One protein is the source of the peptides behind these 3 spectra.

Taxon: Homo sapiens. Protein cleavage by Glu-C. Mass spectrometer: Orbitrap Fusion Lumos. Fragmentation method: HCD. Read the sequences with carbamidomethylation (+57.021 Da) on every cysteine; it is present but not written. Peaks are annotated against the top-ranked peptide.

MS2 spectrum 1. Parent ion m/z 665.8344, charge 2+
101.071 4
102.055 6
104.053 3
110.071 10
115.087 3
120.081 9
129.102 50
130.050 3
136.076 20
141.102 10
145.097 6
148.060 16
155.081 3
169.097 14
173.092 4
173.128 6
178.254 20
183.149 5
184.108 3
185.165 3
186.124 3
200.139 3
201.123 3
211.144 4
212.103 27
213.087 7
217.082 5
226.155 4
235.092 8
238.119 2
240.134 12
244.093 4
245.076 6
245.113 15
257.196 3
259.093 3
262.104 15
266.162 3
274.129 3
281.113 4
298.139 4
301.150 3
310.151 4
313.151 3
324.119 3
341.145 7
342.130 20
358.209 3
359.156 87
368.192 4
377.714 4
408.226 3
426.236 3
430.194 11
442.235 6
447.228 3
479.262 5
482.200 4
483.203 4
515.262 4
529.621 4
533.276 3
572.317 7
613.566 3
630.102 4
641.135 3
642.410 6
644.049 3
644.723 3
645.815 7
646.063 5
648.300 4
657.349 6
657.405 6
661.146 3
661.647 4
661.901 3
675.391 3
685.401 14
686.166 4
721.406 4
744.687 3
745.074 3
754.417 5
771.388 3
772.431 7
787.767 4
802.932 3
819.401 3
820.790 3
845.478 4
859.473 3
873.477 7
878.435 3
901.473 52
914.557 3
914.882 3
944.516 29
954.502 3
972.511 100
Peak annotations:
| m/z | ion |
|---|---|
| 148.060 | y1 |
| 262.104 | y2 |
| 359.156 | y3 |
| 430.194 | y4 |
| 572.317 | b6 |
| 685.401 | b7 |
| 772.431 | b8 |
| 901.473 | b9 |
| 972.511 | b10 |
| 130.050 | y1-H2O |
| 244.093 | y2-H2O |
| 245.076 | y2-NH3 |
| 341.145 | y3-H2O |
| 342.130 | y3-NH3 |
| 754.417 | b8-H2O |
| 377.714 | b8-H2O++ |
| 442.235 | b9-H2O++ |
| 954.502 | b10-H2O |
| 657.405 | a7 |
| 873.477 | a9 |
| 944.516 | a10 |
| 141.102 | internal AP-CO |
| 169.097 | internal AP |
| 173.128 | internal LS-CO |
| 184.108 | internal PN-CO |
| 201.123 | internal LS |
| 212.103 | internal PN |
| 217.082 | internal SE |
| 298.139 | internal EAP |
| 102.055 | immonium E |
Proposed peptides:
  RTSGGLLSEAPNE 0.99

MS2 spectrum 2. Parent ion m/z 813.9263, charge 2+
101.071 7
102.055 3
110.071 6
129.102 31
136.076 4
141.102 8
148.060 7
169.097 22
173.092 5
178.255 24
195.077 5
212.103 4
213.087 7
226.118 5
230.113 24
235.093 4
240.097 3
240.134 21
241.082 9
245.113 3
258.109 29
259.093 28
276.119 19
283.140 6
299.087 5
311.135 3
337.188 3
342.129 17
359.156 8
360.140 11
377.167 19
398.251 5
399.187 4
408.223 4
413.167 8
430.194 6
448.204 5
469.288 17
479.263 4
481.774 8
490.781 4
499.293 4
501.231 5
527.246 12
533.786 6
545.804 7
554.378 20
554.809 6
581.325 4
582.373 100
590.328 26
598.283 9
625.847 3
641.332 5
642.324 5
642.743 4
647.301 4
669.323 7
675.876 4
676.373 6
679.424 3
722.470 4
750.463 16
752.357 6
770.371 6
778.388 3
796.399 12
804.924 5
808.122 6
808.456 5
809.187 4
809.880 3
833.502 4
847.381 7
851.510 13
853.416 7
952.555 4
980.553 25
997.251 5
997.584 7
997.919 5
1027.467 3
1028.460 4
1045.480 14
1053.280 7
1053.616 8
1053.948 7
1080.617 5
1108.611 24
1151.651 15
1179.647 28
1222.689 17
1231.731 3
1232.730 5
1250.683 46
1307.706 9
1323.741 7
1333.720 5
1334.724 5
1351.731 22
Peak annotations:
| m/z | ion |
|---|---|
| 148.060 | y1 |
| 276.119 | y2 |
| 377.167 | y3 |
| 448.204 | y4 |
| 647.301 | y6 |
| 1045.480 | y10 |
| 398.251 | b3 |
| 469.288 | b4 |
| 582.373 | b5 |
| 679.424 | b6 |
| 750.463 | b7 |
| 851.510 | b8 |
| 980.553 | b9 |
| 490.781 | b9++ |
| 1108.611 | b10 |
| 554.809 | b10++ |
| 1179.647 | b11 |
| 590.328 | b11++ |
| 1250.683 | b12 |
| 625.847 | b12++ |
| 1351.731 | b13 |
| 676.373 | b13++ |
| 258.109 | y2-H2O |
| 259.093 | y2-NH3 |
| 359.156 | y3-H2O |
| 360.140 | y3-NH3 |
| 430.194 | y4-H2O |
| 501.231 | y5-H2O |
| 1027.467 | y10-H2O |
| 1028.460 | y10-NH3 |
| 833.502 | b8-H2O |
| 481.774 | b9-H2O++ |
| 545.804 | b10-H2O++ |
| 581.325 | b11-H2O++ |
| 1333.720 | b13-H2O |
| 554.378 | a5 |
| 722.470 | a7 |
| 952.555 | a9 |
| 1080.617 | a10 |
| 1151.651 | a11 |
| 1222.689 | a12 |
| 1323.741 | a13 |
| 804.924 | precursor-H2O++ |
| 141.102 | internal PA-CO |
| 169.097 | internal PA |
| 173.092 | internal AT |
| 212.103 | internal TQ-H2O |
| 230.113 | internal TQ |
| 399.187 | internal PATE |
| 527.246 | internal PATEQ |
| 598.283 | internal PATEQA |
| 101.071 | immonium Q |
| 102.055 | immonium E |
| 1334.724 | b13-H2O isotope |
Proposed peptides:
  RQLALPATEQAATQE 0.99

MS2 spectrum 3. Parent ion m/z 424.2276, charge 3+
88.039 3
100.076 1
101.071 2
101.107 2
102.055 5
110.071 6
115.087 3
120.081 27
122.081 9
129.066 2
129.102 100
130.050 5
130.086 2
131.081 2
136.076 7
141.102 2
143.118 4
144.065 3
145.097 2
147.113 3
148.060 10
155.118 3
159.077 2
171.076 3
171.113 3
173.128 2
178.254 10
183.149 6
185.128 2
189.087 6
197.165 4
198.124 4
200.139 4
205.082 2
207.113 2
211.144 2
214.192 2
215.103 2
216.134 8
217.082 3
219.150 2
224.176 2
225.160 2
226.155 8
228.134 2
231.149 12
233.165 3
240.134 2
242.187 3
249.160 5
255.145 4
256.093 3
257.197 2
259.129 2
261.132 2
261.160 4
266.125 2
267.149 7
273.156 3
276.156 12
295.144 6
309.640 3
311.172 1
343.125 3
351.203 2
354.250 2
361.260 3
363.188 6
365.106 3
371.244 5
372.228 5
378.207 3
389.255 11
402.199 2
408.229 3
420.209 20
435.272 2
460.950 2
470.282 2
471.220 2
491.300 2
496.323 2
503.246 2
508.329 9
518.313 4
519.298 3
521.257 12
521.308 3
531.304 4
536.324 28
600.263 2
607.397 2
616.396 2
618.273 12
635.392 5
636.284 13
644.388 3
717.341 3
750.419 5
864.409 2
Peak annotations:
| m/z | ion |
|---|---|
| 148.060 | y1 |
| 276.156 | y2 |
| 363.188 | y3 |
| 420.209 | y4 |
| 521.257 | y5 |
| 261.132 | y5++ |
| 636.284 | y6 |
| 242.187 | b2 |
| 389.255 | b3 |
| 536.324 | b4 |
| 635.392 | b5 |
| 750.419 | b6 |
| 130.050 | y1-H2O |
| 259.129 | y2-NH3 |
| 402.199 | y4-H2O |
| 503.246 | y5-H2O |
| 618.273 | y6-H2O |
| 309.640 | y6-H2O++ |
| 717.341 | y7-H2O |
| 864.409 | y8-H2O |
| 224.176 | b2-H2O |
| 225.160 | b2-NH3 |
| 371.244 | b3-H2O |
| 372.228 | b3-NH3 |
| 518.313 | b4-H2O |
| 519.298 | b4-NH3 |
| 101.107 | a1 |
| 214.192 | a2 |
| 361.260 | a3 |
| 508.329 | a4 |
| 607.397 | a5 |
| 255.145 | internal GSK-H2O |
| 273.156 | internal GSK |
| 408.229 | internal LFF |
| 88.039 | immonium D |
| 102.055 | immonium E |
| 120.081 | immonium F |
Proposed peptides:
  KLFFVDTGSKE 0.99

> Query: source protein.
Ribosome biogenesis protein NOP53 (NOP53, Q9NZM5).

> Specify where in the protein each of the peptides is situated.
RTSGGLLSEAPNE (72-84), KLFFVDTGSKE (85-95), RQLALPATEQAATQE (277-291).

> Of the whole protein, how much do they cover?
The sequence coverage is 39 of 478 residues, equal to 8%.